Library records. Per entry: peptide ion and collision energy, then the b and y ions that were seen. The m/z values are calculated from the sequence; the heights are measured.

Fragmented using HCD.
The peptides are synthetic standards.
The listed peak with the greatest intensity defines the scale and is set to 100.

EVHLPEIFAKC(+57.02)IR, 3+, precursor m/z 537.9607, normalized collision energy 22
567.310 Th / 100 <y9^2>
692.382 Th / 62 <y11^2>
623.852 Th / 46 <y10^2>
454.263 Th / 37 <y7^2>
366.177 Th / 24 <b3>
705.357 Th / 20 <b6>
479.261 Th / 15 <b4>
647.366 Th / 12 <y5>
794.434 Th / 7 <y6>
576.329 Th / 7 <y4>
324.187 Th / 5 <y5^2>
229.118 Th / 5 <b2>
448.234 Th / 4 <y3>

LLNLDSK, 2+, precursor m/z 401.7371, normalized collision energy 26
576.299 Th / 100 <y5>
689.383 Th / 36 <y6>
227.175 Th / 24 <b2>
234.145 Th / 21 <y2>
349.172 Th / 9 <y3>
462.256 Th / 8 <y4>
341.218 Th / 5 <b3>
147.113 Th / 3 <y1>
345.195 Th / 2 <y6^2>
569.329 Th / 1 <b5>
454.302 Th / 1 <b4>

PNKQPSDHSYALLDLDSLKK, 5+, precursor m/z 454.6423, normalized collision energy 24
613.283 Th / 100 <b11^2>
669.826 Th / 91 <b12^2>
590.351 Th / 64 <y5>
466.277 Th / 63 <y8^2>
475.324 Th / 55 <y4>
352.221 Th / 51 <y6^2>
558.337 Th / 41 <y10^2>
522.923 Th / 41 <b14^3>
409.735 Th / 38 <y7^2>
409.191 Th / 35 <b11^3>
452.717 Th / 33 <b8^2>
238.166 Th / 31 <y4^2>
522.819 Th / 31 <y9^2>
496.233 Th / 30 <b9^2>
818.462 Th / 25 <y7>
783.881 Th / 23 <b14^2>
601.316 Th / 20 <y16^3>
340.198 Th / 18 <b3>
703.435 Th / 18 <y6>
446.886 Th / 16 <b12^3>
295.679 Th / 16 <y5^2>
577.765 Th / 16 <b10^2>
385.512 Th / 15 <b10^3>
275.208 Th / 14 <y2>
468.257 Th / 12 <b4>
931.546 Th / 12 <y8>
726.367 Th / 11 <b13^2>
331.158 Th / 11 <b9^3>
147.113 Th / 11 <y1>
388.292 Th / 11 <y3>
212.103 Th / 11 <b2>
302.147 Th / 9 <b8^3>
639.869 Th / 8 <y11^2>
234.632 Th / 8 <b4^2>
311.187 Th / 6 <y8^3>
484.581 Th / 5 <b13^3>
568.965 Th / 5 <y15^3>
348.882 Th / 5 <y9^3>
455.926 Th / 5 <y12^3>
426.915 Th / 3 <y11^3>
539.954 Th / 2 <y14^3>
767.368 Th / 2 <b7>
683.385 Th / 2 <y12^2>
384.188 Th / 2 <b7^2>
326.674 Th / 2 <b6^2>
897.936 Th / 1 <b16^2>
1044.630 Th / 1 <y9>
852.944 Th / 1 <y15^2>
194.650 Th / 1 <y3^2>
372.561 Th / 1 <y10^3>

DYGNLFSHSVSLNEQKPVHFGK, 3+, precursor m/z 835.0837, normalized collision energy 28
971.003 Th / 100 <y17^2>
684.383 Th / 66 <y6>
351.203 Th / 42 <y3>
897.468 Th / 39 <y16^2>
853.952 Th / 35 <y15^2>
1113.077 Th / 35 <y20^2>
1077.024 Th / 27 <b19^2>
147.113 Th / 26 <y1>
450.162 Th / 25 <b4>
279.098 Th / 24 <b2>
1027.545 Th / 23 <y18^2>
563.246 Th / 20 <b5>
1183.622 Th / 19 <y10>
488.262 Th / 18 <y4>
1207.538 Th / 17 <b11>
785.423 Th / 16 <y14^2>
204.134 Th / 15 <y2>
1383.738 Th / 14 <y12>
692.373 Th / 13 <y12^2>
782.357 Th / 13 <b14^2>
1084.566 Th / 13 <y19^2>
1150.558 Th / 12 <b20^2>

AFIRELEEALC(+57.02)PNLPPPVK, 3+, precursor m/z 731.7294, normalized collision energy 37
537.340 Th / 100 <y5>
861.519 Th / 44 <y8>
1059.547 Th / 43 <b9>
988.510 Th / 43 <b8>
440.287 Th / 41 <y4>
147.113 Th / 23 <y1>
1172.631 Th / 22 <b10>
859.467 Th / 19 <b7>
343.234 Th / 12 <y3>
1021.550 Th / 11 <y9>
730.425 Th / 10 <b6>
1332.662 Th / 8 <b11>
494.759 Th / 7 <b8^2>
650.424 Th / 7 <y6>
431.263 Th / 6 <y8^2>
219.113 Th / 6 <b2>
511.279 Th / 5 <y9^2>

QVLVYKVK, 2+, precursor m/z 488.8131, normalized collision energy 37
537.340 Th / 100 <y4>
246.181 Th / 64 <y2>
636.408 Th / 51 <y5>
147.113 Th / 51 <y1>
749.492 Th / 49 <y6>
374.276 Th / 43 <y3>
228.134 Th / 28 <b2>
341.218 Th / 10 <b3>
848.560 Th / 4 <y7>
318.708 Th / 4 <y5^2>
830.513 Th / 1 <b7>
415.760 Th / 1 <b7^2>
440.287 Th / 1 <b4>

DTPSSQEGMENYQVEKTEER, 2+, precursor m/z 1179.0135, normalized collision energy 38
662.347 Th / 100 <y5>
791.389 Th / 89 <y6>
304.162 Th / 77 <y2>
890.458 Th / 76 <y7>
534.252 Th / 72 <y4>
1295.623 Th / 68 <y10>
1018.516 Th / 66 <y8>
1181.580 Th / 61 <y9>
175.119 Th / 55 <y1>
1424.665 Th / 43 <y11>
1612.727 Th / 33 <y13>
433.204 Th / 30 <y3>
1070.976 Th / 17 <y18^2>
1555.706 Th / 10 <y12>
978.934 Th / 9 <y16^2>
806.867 Th / 8 <y13^2>
871.388 Th / 8 <y14^2>
217.082 Th / 7 <b2>
1022.450 Th / 7 <y17^2>
401.167 Th / 6 <b4>
745.300 Th / 6 <b7>

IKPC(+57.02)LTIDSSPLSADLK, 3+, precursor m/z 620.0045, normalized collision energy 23
743.430 Th / 100 <y7>
372.219 Th / 71 <y7^2>
808.914 Th / 19 <y15^2>
242.186 Th / 18 <b2>
533.293 Th / 17 <y5>
1115.577 Th / 16 <b10>
260.197 Th / 15 <y2>
1032.521 Th / 14 <y10>
941.512 Th / 12 <b8>
917.494 Th / 12 <y9>
415.735 Th / 11 <y8^2>
713.401 Th / 11 <b6>
646.377 Th / 10 <y6>
830.462 Th / 10 <y8>
471.260 Th / 10 <b8^2>
799.908 Th / 9 <b15^2>
514.776 Th / 7 <b9^2>
1028.544 Th / 7 <b9>
558.292 Th / 5 <b10^2>
147.113 Th / 4 <y1>
446.261 Th / 4 <y4>
1145.605 Th / 4 <y11>
612.354 Th / 2 <b5>
413.746 Th / 2 <b7^2>
573.306 Th / 1 <y11^2>
357.204 Th / 1 <b6^2>

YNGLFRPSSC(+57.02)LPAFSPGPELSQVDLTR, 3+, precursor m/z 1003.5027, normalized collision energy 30
656.349 Th / 100 <y12^2>
1311.690 Th / 91 <y12>
1295.620 Th / 40 <b11>
818.437 Th / 35 <y7>
1214.638 Th / 27 <y11>
1157.616 Th / 23 <y10>
1398.722 Th / 22 <y13>
579.312 Th / 22 <y10^2>
931.521 Th / 20 <y8>
699.865 Th / 20 <y13^2>
857.444 Th / 13 <y16^2>
389.251 Th / 12 <y3>
751.389 Th / 11 <b6>
732.359 Th / 11 <b13^2>
1463.710 Th / 11 <b13>
849.409 Th / 9 <b15^2>
1182.536 Th / 9 <b10>
696.840 Th / 9 <b12^2>
504.278 Th / 9 <y4>
603.346 Th / 8 <y5>
1697.810 Th / 8 <b15>
648.314 Th / 8 <b11^2>
607.822 Th / 7 <y11^2>
731.405 Th / 6 <y6>
175.119 Th / 6 <y1>
278.114 Th / 6 <b2>
1060.563 Th / 5 <y9>
805.893 Th / 4 <b14^2>
591.772 Th / 4 <b10^2>
1545.791 Th / 4 <y14>
335.135 Th / 4 <b3>
1610.778 Th / 4 <b14>
276.167 Th / 2 <y2>
935.473 Th / 2 <b8>
1366.197 Th / 2 <y25^2>
466.264 Th / 1 <y8^2>

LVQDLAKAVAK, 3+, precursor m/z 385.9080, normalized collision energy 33
815.499 Th / 100 <y8>
587.388 Th / 88 <y6>
218.150 Th / 87 <y2>
147.113 Th / 83 <y1>
388.255 Th / 78 <y4>
516.350 Th / 66 <y5>
700.472 Th / 49 <y7>
317.218 Th / 28 <y3>
472.282 Th / 25 <y9^2>
213.160 Th / 24 <b2>
350.739 Th / 22 <y7^2>
408.253 Th / 19 <y8^2>
521.816 Th / 18 <y10^2>
943.557 Th / 12 <y9>
294.197 Th / 10 <y6^2>
456.245 Th / 8 <b4>
839.499 Th / 5 <b8>
258.679 Th / 3 <y5^2>

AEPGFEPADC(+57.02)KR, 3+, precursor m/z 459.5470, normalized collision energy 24
588.777 Th / 100 <y10^2>
746.361 Th / 22 <y6>
201.087 Th / 21 <b2>
540.251 Th / 17 <y9^2>
373.684 Th / 12 <y6^2>
232.126 Th / 9 <y3^2>
511.740 Th / 5 <y8^2>
578.271 Th / 4 <y4>
463.245 Th / 4 <y3>
875.404 Th / 3 <y7>
1079.494 Th / 3 <y9>
175.119 Th / 2 <y1>
438.206 Th / 2 <y7^2>
649.309 Th / 2 <y5>
1022.472 Th / 1 <y8>
289.639 Th / 1 <y4^2>
303.214 Th / 1 <y2>

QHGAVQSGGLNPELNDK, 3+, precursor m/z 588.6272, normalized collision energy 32
715.362 Th / 100 <y6>
822.385 Th / 42 <b9>
358.185 Th / 40 <y6^2>
829.405 Th / 32 <y7>
489.267 Th / 21 <y4>
493.252 Th / 19 <b5>
376.183 Th / 17 <y3>
621.310 Th / 12 <b6>
618.309 Th / 12 <y5>
935.469 Th / 10 <b10>
394.183 Th / 8 <b4>
411.696 Th / 8 <b9^2>
1143.564 Th / 7 <y11>
999.511 Th / 6 <y9>
262.140 Th / 5 <y2>
1056.532 Th / 5 <y10>
266.125 Th / 5 <b2>
415.206 Th / 5 <y7^2>
765.364 Th / 4 <b8>
311.159 Th / 4 <b6^2>
147.113 Th / 4 <y1>
708.342 Th / 4 <b7>
942.489 Th / 3 <y8>
383.186 Th / 3 <b8^2>
1049.512 Th / 3 <b11>
323.146 Th / 2 <b3>
354.675 Th / 2 <b7^2>
468.238 Th / 1 <b10^2>
247.130 Th / 1 <b5^2>
525.260 Th / 1 <b11^2>
721.368 Th / 1 <y14^2>
638.307 Th / 1 <b13^2>